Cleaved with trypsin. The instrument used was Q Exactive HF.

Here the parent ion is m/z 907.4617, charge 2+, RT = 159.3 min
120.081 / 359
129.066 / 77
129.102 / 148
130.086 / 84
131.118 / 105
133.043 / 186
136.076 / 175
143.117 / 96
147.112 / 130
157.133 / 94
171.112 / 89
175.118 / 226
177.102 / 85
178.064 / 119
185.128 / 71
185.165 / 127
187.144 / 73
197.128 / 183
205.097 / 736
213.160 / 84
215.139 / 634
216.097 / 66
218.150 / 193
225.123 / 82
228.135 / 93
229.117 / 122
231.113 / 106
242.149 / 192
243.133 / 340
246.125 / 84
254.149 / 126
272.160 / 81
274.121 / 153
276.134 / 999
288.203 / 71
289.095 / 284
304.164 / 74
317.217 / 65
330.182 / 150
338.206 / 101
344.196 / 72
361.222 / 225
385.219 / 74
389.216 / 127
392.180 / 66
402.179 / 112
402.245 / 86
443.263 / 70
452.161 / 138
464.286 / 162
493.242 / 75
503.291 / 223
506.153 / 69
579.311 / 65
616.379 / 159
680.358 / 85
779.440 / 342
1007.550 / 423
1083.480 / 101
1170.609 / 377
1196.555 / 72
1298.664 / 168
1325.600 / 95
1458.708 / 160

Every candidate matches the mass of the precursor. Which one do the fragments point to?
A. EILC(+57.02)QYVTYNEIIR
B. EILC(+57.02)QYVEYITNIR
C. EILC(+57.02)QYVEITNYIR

Choose B, EILC(+57.02)QYVEYITNIR.

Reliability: 99%
Marked peaks: {"133.043": "imm C(cam)", "136.076": "imm Y", "175.118": "y1", "215.139": "a2", "225.123": "b2-H2O", "243.133": "b2", "288.203": "y2", "338.206": "b3-H2O", "385.219": "y3-NH3", "392.180": "internal YVE", "402.179": "internal LC(+57.02)Q", "402.245": "y3", "452.161": "internal C(+57.02)QY", "503.291": "y4", "616.379": "y5", "779.440": "y6", "1007.550": "y8", "1170.609": "y9", "1298.664": "y10", "1458.708": "y11"}
Probable second peptide in the scan: FGALVELNC(+57.02)ETDFVAK, 2+, precursor 906.95. Ions: y1 147.112, b2 205.097, y2 218.150, b3 276.134, y3 317.217, b4 389.216, y4 464.286, y5 579.311, y6 680.358, y9 1083.480, y10 1196.555, y11 1325.600